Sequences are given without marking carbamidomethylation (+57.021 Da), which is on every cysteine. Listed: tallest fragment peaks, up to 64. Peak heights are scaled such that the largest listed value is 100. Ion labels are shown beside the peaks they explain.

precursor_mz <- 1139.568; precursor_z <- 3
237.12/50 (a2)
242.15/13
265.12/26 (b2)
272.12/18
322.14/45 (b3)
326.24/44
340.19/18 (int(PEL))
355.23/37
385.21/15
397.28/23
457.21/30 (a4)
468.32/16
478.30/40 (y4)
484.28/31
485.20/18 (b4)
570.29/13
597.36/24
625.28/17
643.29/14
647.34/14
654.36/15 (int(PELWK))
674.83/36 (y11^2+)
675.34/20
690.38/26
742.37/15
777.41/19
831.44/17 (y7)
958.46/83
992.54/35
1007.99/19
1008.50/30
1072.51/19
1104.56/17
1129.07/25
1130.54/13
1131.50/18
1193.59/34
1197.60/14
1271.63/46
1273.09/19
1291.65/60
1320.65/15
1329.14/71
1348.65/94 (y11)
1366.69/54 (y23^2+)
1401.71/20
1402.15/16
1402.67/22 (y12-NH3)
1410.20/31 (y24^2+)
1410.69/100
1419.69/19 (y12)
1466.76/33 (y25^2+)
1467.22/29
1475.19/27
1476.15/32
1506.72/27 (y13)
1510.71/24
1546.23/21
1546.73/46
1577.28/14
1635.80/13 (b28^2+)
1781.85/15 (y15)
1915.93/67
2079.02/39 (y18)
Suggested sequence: TYGYLSPELWKPTVFQSAPYQEHTDFLAK
Probability: 0.70
Alternatives: VLIAAEYNGVELEVPEFNHPSDSKSPDFLAK with an M+1 precursor (0.15)

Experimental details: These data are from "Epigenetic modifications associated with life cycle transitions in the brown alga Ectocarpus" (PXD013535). The sample comes from Ectocarpus siliculosus. Recorded for this sample: strain: Ec32; material: histones from isolated nuclei; extract: acid-extracted histones, SDS-PAGE gel band, protease digest. Proteolytic enzyme: trypsin. MS2 spectra: HCD, acquired on Q Exactive HF-X.